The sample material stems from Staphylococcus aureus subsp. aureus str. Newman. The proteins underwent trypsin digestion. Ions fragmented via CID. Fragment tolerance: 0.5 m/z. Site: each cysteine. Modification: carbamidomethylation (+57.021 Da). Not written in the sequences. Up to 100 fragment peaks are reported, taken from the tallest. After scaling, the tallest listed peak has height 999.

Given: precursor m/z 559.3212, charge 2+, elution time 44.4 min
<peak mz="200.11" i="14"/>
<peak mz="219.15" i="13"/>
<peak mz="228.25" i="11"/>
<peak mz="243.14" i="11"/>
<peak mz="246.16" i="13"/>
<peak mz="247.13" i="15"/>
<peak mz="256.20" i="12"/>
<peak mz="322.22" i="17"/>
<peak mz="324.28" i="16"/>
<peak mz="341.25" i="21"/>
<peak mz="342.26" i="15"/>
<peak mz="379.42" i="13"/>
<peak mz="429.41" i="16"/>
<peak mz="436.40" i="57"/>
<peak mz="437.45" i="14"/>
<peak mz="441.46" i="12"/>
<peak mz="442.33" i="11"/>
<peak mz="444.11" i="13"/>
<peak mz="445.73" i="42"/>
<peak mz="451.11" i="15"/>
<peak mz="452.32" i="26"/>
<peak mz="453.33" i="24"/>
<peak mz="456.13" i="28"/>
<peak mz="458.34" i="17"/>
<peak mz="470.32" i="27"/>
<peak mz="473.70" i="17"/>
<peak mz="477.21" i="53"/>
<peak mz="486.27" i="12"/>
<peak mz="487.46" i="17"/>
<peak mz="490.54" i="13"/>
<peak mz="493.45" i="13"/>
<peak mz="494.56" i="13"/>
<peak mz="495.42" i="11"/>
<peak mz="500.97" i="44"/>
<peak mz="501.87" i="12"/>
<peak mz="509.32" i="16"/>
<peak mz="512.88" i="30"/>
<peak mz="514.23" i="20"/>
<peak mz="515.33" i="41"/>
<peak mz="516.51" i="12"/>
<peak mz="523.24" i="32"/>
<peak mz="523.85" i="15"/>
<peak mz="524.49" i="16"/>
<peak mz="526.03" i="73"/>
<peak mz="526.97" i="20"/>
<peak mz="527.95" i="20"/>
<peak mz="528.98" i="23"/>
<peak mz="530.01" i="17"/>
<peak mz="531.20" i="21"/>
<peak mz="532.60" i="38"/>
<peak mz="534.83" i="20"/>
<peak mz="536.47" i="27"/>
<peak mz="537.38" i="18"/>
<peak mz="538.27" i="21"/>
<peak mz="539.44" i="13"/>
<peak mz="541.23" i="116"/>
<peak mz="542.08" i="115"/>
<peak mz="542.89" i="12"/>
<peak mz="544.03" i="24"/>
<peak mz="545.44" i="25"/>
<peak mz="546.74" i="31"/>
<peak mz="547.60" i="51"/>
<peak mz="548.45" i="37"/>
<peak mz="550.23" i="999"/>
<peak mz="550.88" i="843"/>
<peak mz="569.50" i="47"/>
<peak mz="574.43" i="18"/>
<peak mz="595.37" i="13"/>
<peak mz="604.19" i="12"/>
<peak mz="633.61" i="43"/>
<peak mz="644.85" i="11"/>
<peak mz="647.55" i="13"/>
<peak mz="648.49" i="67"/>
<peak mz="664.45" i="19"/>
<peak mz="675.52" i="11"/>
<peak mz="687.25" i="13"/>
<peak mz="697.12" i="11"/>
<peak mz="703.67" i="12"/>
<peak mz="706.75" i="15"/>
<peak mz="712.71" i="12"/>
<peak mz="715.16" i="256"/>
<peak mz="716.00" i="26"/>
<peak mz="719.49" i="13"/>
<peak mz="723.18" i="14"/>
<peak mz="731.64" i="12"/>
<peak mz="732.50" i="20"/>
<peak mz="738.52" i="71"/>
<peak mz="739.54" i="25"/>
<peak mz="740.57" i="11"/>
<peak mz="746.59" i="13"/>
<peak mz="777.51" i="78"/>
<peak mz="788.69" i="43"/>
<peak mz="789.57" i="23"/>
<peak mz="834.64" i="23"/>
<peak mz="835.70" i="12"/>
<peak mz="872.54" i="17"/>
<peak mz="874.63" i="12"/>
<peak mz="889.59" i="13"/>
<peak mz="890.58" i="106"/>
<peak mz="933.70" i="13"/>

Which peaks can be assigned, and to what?
436.40 (y3); 648.49 (y5); 777.51 (y6); 890.58 (y7); 341.25 (b3); 470.32 (b4); 569.50 (b5); 452.32 (b4-H2O); 550.23 (parent-H2O 2+); 437.45 (y3 iso1)

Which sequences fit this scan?
QVLEVINHR[+10.0083]
Assignment confidence: 99%

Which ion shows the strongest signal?
mz=550.23; ion=parent-H2O 2+; description=the whole peptide after loss of water